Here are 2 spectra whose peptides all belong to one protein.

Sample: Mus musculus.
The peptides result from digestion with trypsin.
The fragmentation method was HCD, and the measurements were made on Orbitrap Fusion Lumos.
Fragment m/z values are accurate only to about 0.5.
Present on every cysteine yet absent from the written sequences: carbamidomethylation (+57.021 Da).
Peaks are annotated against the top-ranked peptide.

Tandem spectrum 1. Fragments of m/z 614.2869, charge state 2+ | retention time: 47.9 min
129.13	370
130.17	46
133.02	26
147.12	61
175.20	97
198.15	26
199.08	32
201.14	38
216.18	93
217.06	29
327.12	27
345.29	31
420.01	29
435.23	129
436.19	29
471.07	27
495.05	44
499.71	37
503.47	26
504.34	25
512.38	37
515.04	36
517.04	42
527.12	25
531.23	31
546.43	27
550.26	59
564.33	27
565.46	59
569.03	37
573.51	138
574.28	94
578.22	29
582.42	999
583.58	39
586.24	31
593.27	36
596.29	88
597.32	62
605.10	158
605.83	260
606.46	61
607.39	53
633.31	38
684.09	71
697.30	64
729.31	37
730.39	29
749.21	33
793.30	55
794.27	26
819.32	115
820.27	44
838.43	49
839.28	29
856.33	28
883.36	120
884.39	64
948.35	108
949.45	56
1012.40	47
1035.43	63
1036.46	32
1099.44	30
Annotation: y1 175.20, b2-H2O 198.15, b2-NH3 199.08, b2 216.18, b3-H2O 327.12, b3 345.29, y3 435.23, y3 iso1 436.19, b5 531.23, y4 550.26, prec-H2O²⁺ 605.10, y5 697.30, b7 793.30, b7 iso1 794.27, y7 883.36, y7 iso1 884.39, y8 1012.40, b9-H2O 1035.43, y9 1099.44
Candidate: KSEGEM[+15.9949]DFLR (almost certain)

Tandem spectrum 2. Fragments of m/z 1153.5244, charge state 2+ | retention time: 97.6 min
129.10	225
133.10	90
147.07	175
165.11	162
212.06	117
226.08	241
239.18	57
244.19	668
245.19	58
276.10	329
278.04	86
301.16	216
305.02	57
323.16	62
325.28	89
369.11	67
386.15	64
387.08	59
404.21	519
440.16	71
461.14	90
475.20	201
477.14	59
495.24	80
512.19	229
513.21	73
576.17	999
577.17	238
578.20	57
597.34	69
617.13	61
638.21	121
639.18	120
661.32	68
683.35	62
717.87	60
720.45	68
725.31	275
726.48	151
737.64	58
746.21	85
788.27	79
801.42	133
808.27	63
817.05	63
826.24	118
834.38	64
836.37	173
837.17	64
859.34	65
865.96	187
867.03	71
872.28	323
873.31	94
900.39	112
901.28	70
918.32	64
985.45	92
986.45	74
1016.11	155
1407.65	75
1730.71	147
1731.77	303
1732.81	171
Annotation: y1-H2O 129.10, y1 147.07, y2-H2O 226.08, y2 244.19, b2 276.10, y3 or b3 404.21, b4 461.14, y4 475.20, b5 576.17, b5 iso1 577.17, y5 638.21, b11²⁺ 661.32, b12²⁺ 717.87, y6 725.31, y6 iso1 726.48, b7 801.42, y14²⁺ 865.96, y7 872.28, y7 iso1 873.31, b8 900.39, b8 iso1 901.28, y8 985.45, y17²⁺ 1016.11, y14 1730.71
Candidate: M[+15.9949]QKGDPQVYEELFSYACPK (almost certain)

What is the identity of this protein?
Eukaryotic translation initiation factor 3 subunit L (Eif3l, Q8QZY1).

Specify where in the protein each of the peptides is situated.
KSEGEMDFLR (207-216), MQKGDPQVYEELFSYACPK (401-419).

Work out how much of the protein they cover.
5% of the protein: 29 of 564 residues.